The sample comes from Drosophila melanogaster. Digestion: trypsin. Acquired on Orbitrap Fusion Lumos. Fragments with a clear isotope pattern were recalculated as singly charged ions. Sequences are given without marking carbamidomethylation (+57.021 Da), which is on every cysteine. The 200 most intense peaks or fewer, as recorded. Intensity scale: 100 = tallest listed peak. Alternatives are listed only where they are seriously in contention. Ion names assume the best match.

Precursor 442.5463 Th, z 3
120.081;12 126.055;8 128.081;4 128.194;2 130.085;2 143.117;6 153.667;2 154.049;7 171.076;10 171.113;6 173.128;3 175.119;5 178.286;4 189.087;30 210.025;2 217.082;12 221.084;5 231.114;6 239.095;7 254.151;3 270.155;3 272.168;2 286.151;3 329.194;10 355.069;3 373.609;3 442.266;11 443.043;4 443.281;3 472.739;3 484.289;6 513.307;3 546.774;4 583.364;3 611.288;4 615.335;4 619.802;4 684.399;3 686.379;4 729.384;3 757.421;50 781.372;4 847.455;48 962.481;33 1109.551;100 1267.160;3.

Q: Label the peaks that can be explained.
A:
mz,ion
120.081,Imm-F
175.119,y1+
189.087,a2+
217.082,b2+
329.194,y3+
472.739,y8-H2O++
611.288,y10-NH3++
615.335,y5-NH3+
619.802,y10++
729.384,y6-NH3+
847.455,y7+
962.481,y8+
1109.551,y9+

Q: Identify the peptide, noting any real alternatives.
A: SEFDTNFRPGR (prob. 99%)

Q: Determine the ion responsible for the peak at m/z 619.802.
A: The signal at m/z 619.802 corresponds to y10++, namely the last 10 residues (EFDTNFRPGR), charge 2+.

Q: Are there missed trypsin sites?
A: No site was missed.